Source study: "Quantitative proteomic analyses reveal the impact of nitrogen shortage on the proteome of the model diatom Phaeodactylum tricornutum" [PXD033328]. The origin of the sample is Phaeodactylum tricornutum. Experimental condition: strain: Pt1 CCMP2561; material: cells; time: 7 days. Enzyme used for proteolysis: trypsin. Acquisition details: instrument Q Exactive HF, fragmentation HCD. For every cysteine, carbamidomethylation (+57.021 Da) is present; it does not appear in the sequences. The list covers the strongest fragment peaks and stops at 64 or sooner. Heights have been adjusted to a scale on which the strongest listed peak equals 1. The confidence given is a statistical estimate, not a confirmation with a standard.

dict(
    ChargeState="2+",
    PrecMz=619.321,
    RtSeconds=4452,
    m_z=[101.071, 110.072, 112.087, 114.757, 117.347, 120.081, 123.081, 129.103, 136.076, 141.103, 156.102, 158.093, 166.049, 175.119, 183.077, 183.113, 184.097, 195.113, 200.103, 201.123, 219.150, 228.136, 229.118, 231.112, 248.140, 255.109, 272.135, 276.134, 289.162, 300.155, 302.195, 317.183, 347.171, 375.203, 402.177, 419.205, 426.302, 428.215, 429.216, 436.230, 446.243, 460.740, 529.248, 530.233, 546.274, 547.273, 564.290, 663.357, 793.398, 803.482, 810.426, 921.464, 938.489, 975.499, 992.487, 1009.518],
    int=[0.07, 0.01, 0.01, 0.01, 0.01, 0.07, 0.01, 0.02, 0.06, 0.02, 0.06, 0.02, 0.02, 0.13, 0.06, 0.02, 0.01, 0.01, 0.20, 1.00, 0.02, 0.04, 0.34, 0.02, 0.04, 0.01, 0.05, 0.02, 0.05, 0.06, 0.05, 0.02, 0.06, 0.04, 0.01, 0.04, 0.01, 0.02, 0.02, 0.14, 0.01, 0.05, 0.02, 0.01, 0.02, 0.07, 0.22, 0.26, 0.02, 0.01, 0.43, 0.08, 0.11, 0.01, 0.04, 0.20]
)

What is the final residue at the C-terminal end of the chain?
Arginine, symbol R.

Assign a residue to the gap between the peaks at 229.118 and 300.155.
The observed gap, 71.037, agrees with the residue mass of alanine (A), 71.037.

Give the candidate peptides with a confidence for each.
1) DIAQFVQFNR, 0.99

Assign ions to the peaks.
101.071 is imm Q, 112.087 is imm R-NH3, 120.081 is imm F, 158.093 is y1-NH3, 175.119 is y1, 200.103 is int. AQ, 201.123 is a2, 228.136 is int. VQ, 229.118 is b2, 248.140 is int. QF-CO, 272.135 is y2-NH3, 276.134 is int. QF, 289.162 is y2, 300.155 is b3, 347.171 is int. AQF, 375.203 is int. QFV, 419.205 is y3-NH3, 428.215 is b4, 436.230 is y3, 446.243 is int. AQFV, 564.290 is y4, 663.357 is y5, 793.398 is y6-NH3, 810.426 is y6, 921.464 is y7-NH3, 938.489 is y7, 992.487 is y8-NH3, 1009.518 is y8

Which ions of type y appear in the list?
y1, y2, y3, y4, y5, y6, y7 and y8.

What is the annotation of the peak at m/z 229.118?
m/z 229.118 is b2: the first 2 residues (DI), charge 1+.

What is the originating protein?
VWFA domain-containing protein (PTTT1_LOCUS25734, A0A8J9S693), residues 200 to 209.